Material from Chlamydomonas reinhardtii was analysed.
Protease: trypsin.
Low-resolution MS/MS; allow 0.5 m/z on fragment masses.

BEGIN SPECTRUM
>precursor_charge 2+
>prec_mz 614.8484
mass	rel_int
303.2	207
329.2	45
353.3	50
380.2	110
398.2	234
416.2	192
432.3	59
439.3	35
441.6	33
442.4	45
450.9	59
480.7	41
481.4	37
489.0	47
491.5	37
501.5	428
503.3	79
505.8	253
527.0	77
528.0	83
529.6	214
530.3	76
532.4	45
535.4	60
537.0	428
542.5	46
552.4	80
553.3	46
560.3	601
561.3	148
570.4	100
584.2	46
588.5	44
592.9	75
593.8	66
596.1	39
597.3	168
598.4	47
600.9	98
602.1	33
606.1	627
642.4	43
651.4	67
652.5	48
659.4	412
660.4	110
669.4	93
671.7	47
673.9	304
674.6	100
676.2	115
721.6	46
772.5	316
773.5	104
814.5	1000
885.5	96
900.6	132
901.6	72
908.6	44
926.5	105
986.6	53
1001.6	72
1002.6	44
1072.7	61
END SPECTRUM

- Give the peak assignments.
  303.2: y(2) +KR, 432.3: y(3) +E, 503.3: y(4) +A, 560.3: y(5) +G, 659.4: y(6) +V, 772.5: y(7) +L, 900.6: y(8) +Q, 450.9: y(8)++, 1001.6: y(9) +T, 501.5: y(9)++, 1072.7: y(10) +A, 537.0: y(10)++, 329.2: b(4), 570.4: b(6) +QL, 669.4: b(7) +V, 926.5: b(10) +GAE, 642.4: y(6)-NH3, 439.3: b(5)-H2O, 552.4: b(6)-H2O, 651.4: b(7)-H2O, 908.6: b(10)-H2O, 528.0: b(11)++ or y(10)-H2O++, 606.1: parent-H2O++, 561.3: y(5) isotope, 660.4: y(6) isotope, 773.5: y(7) isotope, 901.6: y(8) isotope, 1002.6: y(9) isotope

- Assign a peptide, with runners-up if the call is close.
  GVATQLVGAEKR
Confidence: high

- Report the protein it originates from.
  Dihydrodipicolinate reductase N-terminal domain-containing protein (CHLRE_16g656300v5, A8J8G6), residues 45 to 56.